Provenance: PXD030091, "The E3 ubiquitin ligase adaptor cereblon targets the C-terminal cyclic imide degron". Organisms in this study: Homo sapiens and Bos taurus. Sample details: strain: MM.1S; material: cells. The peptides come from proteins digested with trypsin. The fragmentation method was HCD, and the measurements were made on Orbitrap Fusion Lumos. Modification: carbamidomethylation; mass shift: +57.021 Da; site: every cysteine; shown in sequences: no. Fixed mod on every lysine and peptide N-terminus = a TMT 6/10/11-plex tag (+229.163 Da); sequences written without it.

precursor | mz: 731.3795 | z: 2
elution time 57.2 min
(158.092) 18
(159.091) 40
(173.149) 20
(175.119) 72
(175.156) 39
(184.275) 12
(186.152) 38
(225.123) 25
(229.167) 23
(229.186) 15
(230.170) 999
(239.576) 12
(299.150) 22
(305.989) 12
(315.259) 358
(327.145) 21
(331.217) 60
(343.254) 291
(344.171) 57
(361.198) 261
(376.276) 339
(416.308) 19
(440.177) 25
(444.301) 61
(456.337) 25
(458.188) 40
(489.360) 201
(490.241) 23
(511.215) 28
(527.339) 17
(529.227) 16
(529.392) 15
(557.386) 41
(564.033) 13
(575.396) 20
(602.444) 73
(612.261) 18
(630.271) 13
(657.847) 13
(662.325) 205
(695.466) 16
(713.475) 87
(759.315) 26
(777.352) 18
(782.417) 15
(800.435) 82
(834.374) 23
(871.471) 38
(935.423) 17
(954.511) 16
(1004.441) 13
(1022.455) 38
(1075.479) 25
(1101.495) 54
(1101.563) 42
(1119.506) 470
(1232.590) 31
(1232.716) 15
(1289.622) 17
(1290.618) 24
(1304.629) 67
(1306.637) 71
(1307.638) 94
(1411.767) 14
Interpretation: IPSTGDATEWR [near certain]
Modified residues: only the fixed ones; Explained intensity: 66%; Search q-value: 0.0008; Order not fixed by the main ion series: none
Explained peaks:
158.092	y1-NH3
159.091	W immonium
175.119	y1
230.170	tag ion
315.259	a1
343.254	b1
344.171	y2-NH3
361.198	y2
458.188	internal-PSTGD
490.241	y3
527.339	b3
529.227	internal-PSTGDA
662.325	y5
777.352	y6
782.417	b6-H2O
800.435	b6
834.374	y7
871.471	b7
935.423	y8
954.511	b8-H2O
1004.441	y9-H2O
1022.455	y9
1101.495	y10-H2O
1101.563	b9
1119.506	y10